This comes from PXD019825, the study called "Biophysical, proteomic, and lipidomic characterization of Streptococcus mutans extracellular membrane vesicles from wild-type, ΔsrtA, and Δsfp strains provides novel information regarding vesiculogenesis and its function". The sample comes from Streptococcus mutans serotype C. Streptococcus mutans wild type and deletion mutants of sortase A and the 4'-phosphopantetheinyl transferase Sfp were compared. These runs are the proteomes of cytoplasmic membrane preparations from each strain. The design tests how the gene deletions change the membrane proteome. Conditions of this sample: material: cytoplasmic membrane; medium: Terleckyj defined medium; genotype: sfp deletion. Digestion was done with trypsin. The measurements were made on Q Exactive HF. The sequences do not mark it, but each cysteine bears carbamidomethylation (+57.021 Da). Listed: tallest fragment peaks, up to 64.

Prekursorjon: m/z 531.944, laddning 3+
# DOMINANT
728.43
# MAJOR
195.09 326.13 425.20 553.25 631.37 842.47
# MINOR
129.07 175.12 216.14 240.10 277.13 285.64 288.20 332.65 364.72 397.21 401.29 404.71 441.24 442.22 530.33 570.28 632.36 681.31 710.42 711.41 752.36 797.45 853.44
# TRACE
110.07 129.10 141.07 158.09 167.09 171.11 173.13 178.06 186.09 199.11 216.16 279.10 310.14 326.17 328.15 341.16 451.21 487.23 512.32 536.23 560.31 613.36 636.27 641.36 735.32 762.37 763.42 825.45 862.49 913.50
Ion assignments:
mz,ion
175.12,y1 +R
288.20,y2 +L
401.29,y3 +L
530.33,y4 +E
631.37,y5 +T
728.43,y6 +P
364.72,y6²⁺
842.47,y7 +N
913.50,y8 +A
195.09,b2 +GH
326.13,b3 +M
425.20,b4 +V
553.25,b5 +Q
277.13,b5²⁺
681.31,b6 +Q
341.16,b6²⁺
752.36,b7 +A
158.09,y1-NH3
512.32,y4-H2O
613.36,y5-H2O
710.42,y6-H2O
825.45,y7-NH3
536.23,b5-NH3
332.65,b6-NH3²⁺
735.32,b7-NH3
167.09,a2
171.11,internal-PT-CO
186.09,internal-AN
199.11,internal-PT
441.24,internal-PTEL
487.23,internal-MVQQ
110.07,imm H
Peptide matches:
- GHMVQQANPTELLR	99%
Modified residues: none | Share of listed intensity explained: 75% | Bond coverage: 12 of 13 | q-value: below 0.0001 | Protein's organism: Streptococcus mutans | Neutral mass: 1592.810 Da | Residues whose order the peaks leave open: G1-H2